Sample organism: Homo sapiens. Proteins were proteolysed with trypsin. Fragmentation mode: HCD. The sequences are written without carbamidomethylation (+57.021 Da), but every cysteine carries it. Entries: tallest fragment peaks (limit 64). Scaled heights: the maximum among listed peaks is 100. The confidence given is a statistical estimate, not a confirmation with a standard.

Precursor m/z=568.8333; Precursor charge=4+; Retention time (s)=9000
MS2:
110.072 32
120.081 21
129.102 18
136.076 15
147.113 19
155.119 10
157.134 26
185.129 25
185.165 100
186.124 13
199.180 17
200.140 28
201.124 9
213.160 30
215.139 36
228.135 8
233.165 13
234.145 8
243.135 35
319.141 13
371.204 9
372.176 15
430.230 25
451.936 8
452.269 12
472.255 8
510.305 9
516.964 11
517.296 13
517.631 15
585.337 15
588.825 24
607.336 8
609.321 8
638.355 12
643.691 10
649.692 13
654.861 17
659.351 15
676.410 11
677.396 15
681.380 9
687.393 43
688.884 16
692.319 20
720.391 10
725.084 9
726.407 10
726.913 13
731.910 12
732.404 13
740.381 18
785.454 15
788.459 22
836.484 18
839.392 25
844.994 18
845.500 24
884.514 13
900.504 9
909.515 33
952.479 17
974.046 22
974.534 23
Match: VILEELIVRGHEVTVLTHSK (99%)
PTMs: none
Explained intensity: 44%
Cleavages seen: 14 of 19
Source protein: UDP-glucuronosyltransferase 2A3 (UGT2A3, Q6UWM9)
Taxon: Homo sapiens
Observed mass: 2271.304 Da
Ions assigned: 110.072 imm(H), 129.102 y1-H2O, 147.113 y1, 185.165 a2, 213.160 b2, 234.145 y2, 371.204 y3, 372.176 int LEE, 472.255 y4, 585.337 y5, 649.692 y17+++, 687.393 y18+++, 725.084 y19+++, 731.910 y13++, 785.454 y7, 788.459 y14++, 836.484 y15-NH3++, 844.994 y15++, 845.500 y15++ 13C, 884.514 y8, 900.504 y16-H2O++, 909.515 y16++, 974.046 y17++